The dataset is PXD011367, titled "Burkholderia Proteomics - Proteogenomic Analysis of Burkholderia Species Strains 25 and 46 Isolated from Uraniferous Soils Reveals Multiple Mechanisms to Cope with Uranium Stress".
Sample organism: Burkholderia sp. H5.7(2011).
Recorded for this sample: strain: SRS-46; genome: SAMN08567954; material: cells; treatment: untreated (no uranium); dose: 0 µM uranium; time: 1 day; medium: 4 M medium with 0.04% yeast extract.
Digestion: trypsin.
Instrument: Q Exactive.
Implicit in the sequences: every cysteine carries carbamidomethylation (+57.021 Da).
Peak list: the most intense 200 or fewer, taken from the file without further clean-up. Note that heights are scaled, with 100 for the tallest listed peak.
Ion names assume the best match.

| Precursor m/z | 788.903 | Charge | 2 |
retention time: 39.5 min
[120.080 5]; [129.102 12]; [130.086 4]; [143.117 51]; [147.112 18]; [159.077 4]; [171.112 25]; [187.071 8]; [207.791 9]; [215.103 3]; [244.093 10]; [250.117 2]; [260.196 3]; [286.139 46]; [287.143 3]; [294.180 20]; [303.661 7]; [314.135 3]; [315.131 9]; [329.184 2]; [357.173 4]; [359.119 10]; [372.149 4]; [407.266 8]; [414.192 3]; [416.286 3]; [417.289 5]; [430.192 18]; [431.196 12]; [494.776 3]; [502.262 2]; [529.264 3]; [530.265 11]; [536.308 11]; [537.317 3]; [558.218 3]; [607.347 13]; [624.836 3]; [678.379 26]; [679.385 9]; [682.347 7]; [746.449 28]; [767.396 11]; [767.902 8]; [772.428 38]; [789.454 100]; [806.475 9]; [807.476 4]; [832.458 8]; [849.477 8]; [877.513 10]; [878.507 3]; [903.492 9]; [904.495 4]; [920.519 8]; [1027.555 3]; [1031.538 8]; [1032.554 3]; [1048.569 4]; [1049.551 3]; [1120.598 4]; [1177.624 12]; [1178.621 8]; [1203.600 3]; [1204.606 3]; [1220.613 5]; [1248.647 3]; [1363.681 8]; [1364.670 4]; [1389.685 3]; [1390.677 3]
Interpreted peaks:
  147.112 y1 +K
  294.180 y2 +F
  407.266 y3 +L
  536.308 y4 +E
  607.347 y5 +A
  678.379 y6 +A
  849.477 y7 +K[+43.0058]
  920.519 y8 +A
  1048.569 y9 +Q
  1220.613 y11 +GD
  171.112 b2 +AV
  286.139 b3 +D
  357.173 b4 +A
  414.192 b5 +G
  129.102 y1-H2O
  130.086 y1-NH3
  832.458 y7-NH3
  903.492 y8-NH3
  1031.538 y9-NH3
  1203.600 y11-NH3
  1389.685 y13-NH3
  143.117 a2
  159.077 internal DA-CO
  187.071 internal DA
  215.103 internal VD
  244.093 internal DQ
  315.131 internal DQA
  359.119 internal DAGD
  372.149 internal AGDQ
  120.080 imm. F
  287.143 b3 13C
  679.385 y6 13C
  904.495 y8-NH3 13C
  1204.606 y11-NH3 13C
  1390.677 y13-NH3 13C
Potential peptides:
#1 AVDAGDQAK[+43.0058]AAELFK: 90%
PTMs: carbamylation on K9
Molecular formula: C68H109N19O24
Calculated monoisotopic mass: 1575.7893 Da
Cleavages seen: 13 of 14
Neutral mass: 1575.791 Da